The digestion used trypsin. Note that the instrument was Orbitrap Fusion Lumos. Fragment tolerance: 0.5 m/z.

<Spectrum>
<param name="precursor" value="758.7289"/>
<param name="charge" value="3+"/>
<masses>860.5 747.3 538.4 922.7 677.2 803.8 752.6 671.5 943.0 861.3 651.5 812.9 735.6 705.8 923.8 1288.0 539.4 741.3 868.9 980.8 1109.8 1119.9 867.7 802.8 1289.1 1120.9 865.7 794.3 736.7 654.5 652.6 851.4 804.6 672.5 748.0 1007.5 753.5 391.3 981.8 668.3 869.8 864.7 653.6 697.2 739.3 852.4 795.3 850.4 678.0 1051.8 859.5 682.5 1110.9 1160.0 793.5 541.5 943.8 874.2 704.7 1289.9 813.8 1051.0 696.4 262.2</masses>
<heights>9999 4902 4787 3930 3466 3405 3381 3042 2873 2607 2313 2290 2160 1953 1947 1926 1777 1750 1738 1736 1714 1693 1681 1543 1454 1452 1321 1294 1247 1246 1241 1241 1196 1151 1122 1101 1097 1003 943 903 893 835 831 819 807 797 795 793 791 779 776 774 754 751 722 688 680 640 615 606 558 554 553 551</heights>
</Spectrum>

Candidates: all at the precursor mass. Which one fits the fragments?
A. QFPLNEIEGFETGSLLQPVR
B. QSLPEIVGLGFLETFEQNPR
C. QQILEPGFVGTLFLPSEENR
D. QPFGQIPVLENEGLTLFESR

QPFGQIPVLENEGLTLFESR, candidate D. Ion types: b and y; matched: 3 for A, 3 for B, 0 for C and 14 for D.

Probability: 99%
Peak annotations: 391.3 (y_3), 538.4 (y_4), 651.5 (y_5), 752.6 (y_6), 865.7 (y_7), 922.7 (y_8), 1051.8 (y_9), 704.7 (y_12²⁺), 802.8 (y_14²⁺), 671.5 (b_6), 867.7 (b_8), 980.8 (b_9), 1109.8 (b_10), 677.2 (b_12²⁺), 705.8 (b_13²⁺), 812.9 (b_15²⁺), 1007.5 (b_18²⁺), 1051.0 (b_19²⁺), 735.6 (y_6-NH3), 793.5 (y_14-H2O²⁺), 541.5 (b_5-NH3), 654.5 (b_6-NH3), 803.8 (b_15-H2O²⁺), 860.5 (b_16-H2O²⁺), 539.4 (y_4 isotope), 652.6 (y_5 isotope), 672.5 (b_6 isotope), 736.7 (y_6-NH3 isotope), 753.5 (y_6 isotope), 923.8 (y_8 isotope), 981.8 (b_9 isotope), 1110.9 (b_10 isotope)